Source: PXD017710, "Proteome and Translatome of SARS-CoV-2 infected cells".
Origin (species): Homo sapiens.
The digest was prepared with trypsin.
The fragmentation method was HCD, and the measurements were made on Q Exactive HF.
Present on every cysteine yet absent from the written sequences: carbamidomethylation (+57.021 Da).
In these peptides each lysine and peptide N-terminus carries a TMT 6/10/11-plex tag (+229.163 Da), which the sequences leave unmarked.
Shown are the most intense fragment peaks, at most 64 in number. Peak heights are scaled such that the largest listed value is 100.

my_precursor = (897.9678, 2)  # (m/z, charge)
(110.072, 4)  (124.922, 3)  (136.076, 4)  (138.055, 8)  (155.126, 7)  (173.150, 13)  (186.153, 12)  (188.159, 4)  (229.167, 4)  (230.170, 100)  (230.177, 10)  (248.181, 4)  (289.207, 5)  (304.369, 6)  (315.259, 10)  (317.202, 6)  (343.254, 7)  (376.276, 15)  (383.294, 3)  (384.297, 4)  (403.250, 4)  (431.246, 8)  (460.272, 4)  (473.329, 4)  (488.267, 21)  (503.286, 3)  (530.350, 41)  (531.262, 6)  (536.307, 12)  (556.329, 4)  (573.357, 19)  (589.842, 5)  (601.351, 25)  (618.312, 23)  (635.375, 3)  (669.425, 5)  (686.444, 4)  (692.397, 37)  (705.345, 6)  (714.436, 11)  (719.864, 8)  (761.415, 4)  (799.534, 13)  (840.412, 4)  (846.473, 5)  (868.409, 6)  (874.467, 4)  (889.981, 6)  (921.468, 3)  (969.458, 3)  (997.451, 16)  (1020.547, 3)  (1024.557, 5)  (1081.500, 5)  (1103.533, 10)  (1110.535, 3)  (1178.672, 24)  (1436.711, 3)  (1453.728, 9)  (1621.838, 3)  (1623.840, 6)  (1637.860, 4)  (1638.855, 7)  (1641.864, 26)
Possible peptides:
1) SNGLICGGN[Deamidated]GVCK [99%]
PTMs: deamidation on N9 | Formula: C68[13C]8H129N19[15N]2O24S2 | Share of listed intensity explained: 46% | Backbone bonds with an ion: 10 of 12 | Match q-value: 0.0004 | Protein: Integrin beta-1 (ITGB1, P05556) | Protein positions: 563-575 | Species: Homo sapiens | Precursor neutral mass: 1793.921 Da
What each peak is:
(110.072, 4)(n/a)  (124.922, 3)(n/a)  (136.076, 4)(n/a)  (138.055, 8)(n/a)  (155.126, 7)(n/a)  (173.150, 13)(n/a)  (186.153, 12)(n/a)  (188.159, 4)(n/a)  (229.167, 4)(n/a)  (230.170, 100)(tag ion)  (230.177, 10)(n/a)  (248.181, 4)(n/a)  (289.207, 5)(a1)  (304.369, 6)(n/a)  (315.259, 10)(n/a)  (317.202, 6)(b1)  (343.254, 7)(n/a)  (376.276, 15)(y1)  (383.294, 3)(n/a)  (384.297, 4)(n/a)  (403.250, 4)(a2)  (431.246, 8)(b2)  (460.272, 4)(a3)  (473.329, 4)(n/a)  (488.267, 21)(b3)  (503.286, 3)(n/a)  (530.350, 41)(n/a)  (531.262, 6)(n/a)  (536.307, 12)(y2)  (556.329, 4)(n/a)  (573.357, 19)(a4)  (589.842, 5)(n/a)  (601.351, 25)(b4)  (618.312, 23)(n/a)  (635.375, 3)(y3)  (669.425, 5)(n/a)  (686.444, 4)(a5)  (692.397, 37)(y4)  (705.345, 6)(n/a)  (714.436, 11)(b5)  (719.864, 8)(n/a)  (761.415, 4)(n/a)  (799.534, 13)(n/a)  (840.412, 4)(n/a)  (846.473, 5)(a6)  (868.409, 6)(n/a)  (874.467, 4)(b6)  (889.981, 6)(n/a)  (921.468, 3)(y7)  (969.458, 3)(n/a)  (997.451, 16)(n/a)  (1020.547, 3)(n/a)  (1024.557, 5)(n/a)  (1081.500, 5)(y8)  (1103.533, 10)(b9)  (1110.535, 3)(n/a)  (1178.672, 24)(n/a)  (1436.711, 3)(n/a)  (1453.728, 9)(n/a)  (1621.838, 3)(n/a)  (1623.840, 6)(n/a)  (1637.860, 4)(n/a)  (1638.855, 7)(n/a)  (1641.864, 26)(n/a)